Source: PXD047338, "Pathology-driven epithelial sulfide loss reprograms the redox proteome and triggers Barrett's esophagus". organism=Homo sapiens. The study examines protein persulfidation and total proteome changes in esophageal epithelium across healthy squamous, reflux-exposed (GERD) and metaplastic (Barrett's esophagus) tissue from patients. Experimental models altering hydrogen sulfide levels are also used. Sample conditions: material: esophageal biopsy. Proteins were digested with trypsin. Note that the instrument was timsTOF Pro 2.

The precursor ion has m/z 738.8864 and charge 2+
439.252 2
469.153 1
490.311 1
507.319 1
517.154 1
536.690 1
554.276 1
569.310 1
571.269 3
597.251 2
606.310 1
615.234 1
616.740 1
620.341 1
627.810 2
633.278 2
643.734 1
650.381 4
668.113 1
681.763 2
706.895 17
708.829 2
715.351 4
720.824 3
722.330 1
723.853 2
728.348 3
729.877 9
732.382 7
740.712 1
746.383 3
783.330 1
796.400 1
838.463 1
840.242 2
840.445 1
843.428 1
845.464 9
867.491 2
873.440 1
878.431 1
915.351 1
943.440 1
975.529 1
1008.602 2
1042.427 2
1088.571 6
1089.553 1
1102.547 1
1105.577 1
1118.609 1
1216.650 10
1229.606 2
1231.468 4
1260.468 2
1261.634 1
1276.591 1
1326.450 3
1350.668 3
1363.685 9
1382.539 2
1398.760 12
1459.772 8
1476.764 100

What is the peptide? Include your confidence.
IM(ox)KNEIQDLQTK
Est. probability: 0.99

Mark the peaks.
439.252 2 none
469.153 1 none
490.311 1 none
507.319 1 none
517.154 1 none
536.690 1 none
554.276 1 none
569.310 1 none
571.269 3 none
597.251 2 none
606.310 1 b10-H2O^2
615.234 1 none
616.740 1 none
620.341 1 none
627.810 2 none
633.278 2 none
643.734 1 none
650.381 4 none
668.113 1 none
681.763 2 none
706.895 17 none
708.829 2 none
715.351 4 y6-NH3
720.824 3 none
722.330 1 none
723.853 2 none
728.348 3 b6-NH3
729.877 9 precursor-H2O^2
732.382 7 y6
740.712 1 none
746.383 3 none
783.330 1 none
796.400 1 none
838.463 1 none
840.242 2 none
840.445 1 none
843.428 1 none
845.464 9 y7
867.491 2 none
873.440 1 b7
878.431 1 none
915.351 1 none
943.440 1 none
975.529 1 none
1008.602 2 none
1042.427 2 none
1088.571 6 none
1089.553 1 none
1102.547 1 none
1105.577 1 none
1118.609 1 none
1216.650 10 y10
1229.606 2 b10
1231.468 4 none
1260.468 2 none
1261.634 1 none
1276.591 1 none
1326.450 3 none
1350.668 3 none
1363.685 9 y11
1382.539 2 none
1398.760 12 none
1459.772 8 none
1476.764 100 precursor

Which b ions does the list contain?
b7 and b10.